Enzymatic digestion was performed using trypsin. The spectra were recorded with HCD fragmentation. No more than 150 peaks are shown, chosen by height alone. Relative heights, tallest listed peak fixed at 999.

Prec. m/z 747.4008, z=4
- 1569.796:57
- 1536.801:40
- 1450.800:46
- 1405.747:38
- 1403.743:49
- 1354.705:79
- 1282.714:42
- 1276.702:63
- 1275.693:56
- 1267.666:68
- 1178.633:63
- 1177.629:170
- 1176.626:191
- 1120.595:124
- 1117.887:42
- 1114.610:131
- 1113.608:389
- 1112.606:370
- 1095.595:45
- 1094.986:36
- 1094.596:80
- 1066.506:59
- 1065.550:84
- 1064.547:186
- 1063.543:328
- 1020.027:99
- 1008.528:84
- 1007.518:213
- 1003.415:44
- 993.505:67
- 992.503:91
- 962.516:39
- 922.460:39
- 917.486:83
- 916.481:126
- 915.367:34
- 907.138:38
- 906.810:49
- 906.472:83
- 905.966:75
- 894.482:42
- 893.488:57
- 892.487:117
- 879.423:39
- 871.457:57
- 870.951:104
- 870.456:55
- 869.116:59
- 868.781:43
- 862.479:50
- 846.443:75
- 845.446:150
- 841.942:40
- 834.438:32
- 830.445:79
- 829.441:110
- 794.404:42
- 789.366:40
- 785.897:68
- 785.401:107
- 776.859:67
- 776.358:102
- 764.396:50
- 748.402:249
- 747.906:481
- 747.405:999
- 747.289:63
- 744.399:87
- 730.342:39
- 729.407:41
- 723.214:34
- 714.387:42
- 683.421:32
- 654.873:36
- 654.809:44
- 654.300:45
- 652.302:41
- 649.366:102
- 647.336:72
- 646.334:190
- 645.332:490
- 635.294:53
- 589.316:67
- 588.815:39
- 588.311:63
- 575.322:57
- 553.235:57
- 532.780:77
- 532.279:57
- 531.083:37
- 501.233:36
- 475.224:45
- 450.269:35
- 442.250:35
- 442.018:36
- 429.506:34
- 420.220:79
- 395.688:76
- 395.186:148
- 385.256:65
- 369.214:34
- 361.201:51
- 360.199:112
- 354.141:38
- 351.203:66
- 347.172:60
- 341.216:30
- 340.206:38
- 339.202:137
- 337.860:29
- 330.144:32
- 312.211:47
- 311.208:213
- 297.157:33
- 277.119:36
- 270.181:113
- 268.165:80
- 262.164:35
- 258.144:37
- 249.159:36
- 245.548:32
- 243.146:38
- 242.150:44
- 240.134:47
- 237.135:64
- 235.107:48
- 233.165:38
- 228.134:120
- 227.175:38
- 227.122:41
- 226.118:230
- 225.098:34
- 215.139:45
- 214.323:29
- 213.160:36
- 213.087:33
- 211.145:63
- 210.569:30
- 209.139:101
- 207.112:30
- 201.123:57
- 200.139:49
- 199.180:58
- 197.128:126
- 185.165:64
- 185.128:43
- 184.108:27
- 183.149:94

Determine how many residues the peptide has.
Number of residues: 28.

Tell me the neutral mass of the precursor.
2985.574 Da = 4 × (m/z − 1.00728).

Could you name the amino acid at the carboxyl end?
Arginine (R).

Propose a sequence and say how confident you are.
LGVLIESHVDLAGLGSASFIDKDTYPLR [99%]

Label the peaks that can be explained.
precursor^4+ at 747.405, y8 at 1007.518, y9 at 1120.595, y7 at 892.487, b3 at 270.181, y14^2+ at 785.401, y16^2+ isotope at 870.951, y5 at 649.366, y19^2+ at 1020.027, y8 isotope at 1008.528, y17^2+ isotope at 906.472, y11 at 1354.705, y17^2+ at 905.966, y10 at 1267.666, y14^2+ isotope at 785.897, y3 at 385.256, y24^3+ isotope at 869.116, y16^2+ 2nd isotope at 871.457, y14 at 1569.796, y7 isotope at 893.488, y16^2+ at 870.456, y6 at 764.396, y24^3+ at 868.781, y15^2+ at 841.942, y18^2+ at 962.516

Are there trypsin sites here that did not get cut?
1 altogether: after K22.

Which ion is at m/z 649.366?
The peak at m/z 649.366 comes from y5, that is, the last 5 residues (TYPLR), charge 1+.

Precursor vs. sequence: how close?
That is an error of -2.4 ppm, since the calculated m/z is 747.4026.